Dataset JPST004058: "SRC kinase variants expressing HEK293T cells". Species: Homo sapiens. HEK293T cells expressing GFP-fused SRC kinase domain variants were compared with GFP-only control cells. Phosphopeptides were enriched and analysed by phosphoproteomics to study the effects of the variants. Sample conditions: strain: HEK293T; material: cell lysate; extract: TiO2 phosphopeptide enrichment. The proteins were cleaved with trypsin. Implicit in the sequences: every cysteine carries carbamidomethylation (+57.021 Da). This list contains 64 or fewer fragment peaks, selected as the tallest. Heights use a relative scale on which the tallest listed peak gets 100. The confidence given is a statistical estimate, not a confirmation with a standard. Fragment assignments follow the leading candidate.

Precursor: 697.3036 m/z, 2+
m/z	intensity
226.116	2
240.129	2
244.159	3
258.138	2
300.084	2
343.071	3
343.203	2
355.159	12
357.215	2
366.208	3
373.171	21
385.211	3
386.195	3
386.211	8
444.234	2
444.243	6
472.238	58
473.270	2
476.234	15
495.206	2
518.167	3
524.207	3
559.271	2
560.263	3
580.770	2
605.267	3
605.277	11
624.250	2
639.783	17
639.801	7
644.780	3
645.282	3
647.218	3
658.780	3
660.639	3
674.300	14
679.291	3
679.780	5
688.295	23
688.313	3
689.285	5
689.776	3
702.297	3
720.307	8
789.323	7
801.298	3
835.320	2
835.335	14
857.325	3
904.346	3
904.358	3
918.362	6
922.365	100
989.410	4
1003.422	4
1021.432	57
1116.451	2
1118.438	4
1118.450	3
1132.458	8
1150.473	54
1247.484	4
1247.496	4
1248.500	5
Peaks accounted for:
922.37	y8
472.24	b4
1021.43	y9
1150.47	y10
688.30	precursor-18^2+
373.17	b3
639.78	y11^2+
476.23	y4
835.34	y7
674.30	b6
355.16	b3-18
605.28	y5
720.31	y6
1132.46	y10-18
789.32	b7
918.36	b8
444.24	a4
1248.50	b11 13C
1247.50	b11
989.41	b9
1003.42	y9-18
904.36	y8-18
702.30	y6-18
1118.45	b10
226.12	b2-18
559.27	b5
495.21	b9^2+
624.25	b11^2+
357.22	internal-KEV
Putative peptide: DKEVSDDEAEEK
Confidence: secure
Could also be: none found
Intensity explained: 81%
Bonds covered: 11 of 11
From protein: Heat shock protein HSP 90-alpha (HSP90AA1, P07900)
Taxon: Homo sapiens
Neutral mass: 1392.593 Da